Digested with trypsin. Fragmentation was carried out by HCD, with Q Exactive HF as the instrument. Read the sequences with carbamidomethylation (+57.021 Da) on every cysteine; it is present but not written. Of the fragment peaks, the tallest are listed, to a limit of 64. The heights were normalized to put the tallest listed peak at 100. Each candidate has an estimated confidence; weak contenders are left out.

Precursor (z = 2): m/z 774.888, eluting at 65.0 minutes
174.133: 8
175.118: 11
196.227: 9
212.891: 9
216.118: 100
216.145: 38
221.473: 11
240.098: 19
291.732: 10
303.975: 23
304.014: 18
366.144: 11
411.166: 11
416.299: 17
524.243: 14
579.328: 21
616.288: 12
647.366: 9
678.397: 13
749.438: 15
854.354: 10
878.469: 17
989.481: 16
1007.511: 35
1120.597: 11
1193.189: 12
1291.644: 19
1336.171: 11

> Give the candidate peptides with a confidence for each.
EQGNIEEAVQLYR - 99%

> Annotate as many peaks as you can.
{"y1": 175.118, "b2-H2O": 240.098, "b4-H2O": 411.166, "b5-H2O": 524.243, "y4": 579.328, "y5": 678.397, "y6": 749.438, "b8-NH3": 854.354, "y7": 878.469, "y8": 1007.511, "y9": 1120.597, "y11": 1291.644}

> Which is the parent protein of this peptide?
UDP-N-acetylglucosamine--peptide N-acetylglucosaminyltransferase 110 kDa subunit (ogt.1, A0A0R4IVJ0), residues 395 to 407; the same sequence is also encoded elsewhere (other genes: 1).

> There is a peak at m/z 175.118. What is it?
m/z 175.118 is assigned as y1, that is, the last residue (R), charge 1+.

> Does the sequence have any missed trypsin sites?
Missed cleavages: none.

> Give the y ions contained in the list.
y1, y4, y5, y6, y7, y8, y9 and y11.